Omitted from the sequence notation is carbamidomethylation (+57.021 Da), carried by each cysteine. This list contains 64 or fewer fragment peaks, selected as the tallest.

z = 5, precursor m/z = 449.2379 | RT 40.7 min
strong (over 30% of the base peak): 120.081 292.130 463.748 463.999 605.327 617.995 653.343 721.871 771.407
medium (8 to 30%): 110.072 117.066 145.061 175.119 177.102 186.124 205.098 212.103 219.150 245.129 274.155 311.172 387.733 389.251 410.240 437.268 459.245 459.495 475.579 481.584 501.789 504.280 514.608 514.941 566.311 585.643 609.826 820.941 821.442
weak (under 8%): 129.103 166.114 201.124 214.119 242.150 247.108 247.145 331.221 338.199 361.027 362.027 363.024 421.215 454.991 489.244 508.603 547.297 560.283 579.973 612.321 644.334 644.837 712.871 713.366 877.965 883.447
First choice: SGFVPNVVHSSEEVVKSERR
Probability: 0.99
PTMs: none | Calculated monoisotopic mass: 2241.1502 Da | Error: +1.3 ppm | Intensity explained: 67% | Bond coverage: 17 of 19 | Species: Homo sapiens | Measured neutral mass: 2241.153 Da
Assigned peaks:
- 110.072: immonium H
- 117.066: a2
- 120.081: immonium F
- 145.061: b2
- 166.114: y2^2
- 175.119: y1
- 177.102: internal GF-CO
- 186.124: internal NV-CO
- 205.098: internal GF
- 212.103: internal PN
- 214.119: internal NV
- 219.150: internal FV-CO
- 247.145: internal FV
- 274.155: y4^2
- 292.130: b3
- 311.172: internal VPN
- 331.221: y2
- 338.199: y5^2
- 387.733: y6^2
- 410.240: internal VPNV
- 437.268: y7^2
- 481.584: y12^3
- 501.789: y8^2
- 514.608: y13^3
- 514.941: y13^3 iso1
- 547.297: y4
- 566.311: y9^2
- 585.643: y15^3
- 609.826: y10^2
- 617.995: y16^3
- 644.334: y11-H2O^2
- 644.837: y11-H2O^2 iso1
- 653.343: y11^2
- 712.871: y12-H2O^2
- 713.366: y12-NH3^2
- 721.871: y12^2
- 771.407: y13^2
- 820.941: y14^2
- 821.442: y14^2 iso1
- 877.965: y15^2
- 883.447: b17-NH3^2

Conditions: The biological source of the sample is Homo sapiens. The peptides come from proteins digested with trypsin. Frag. method: HCD.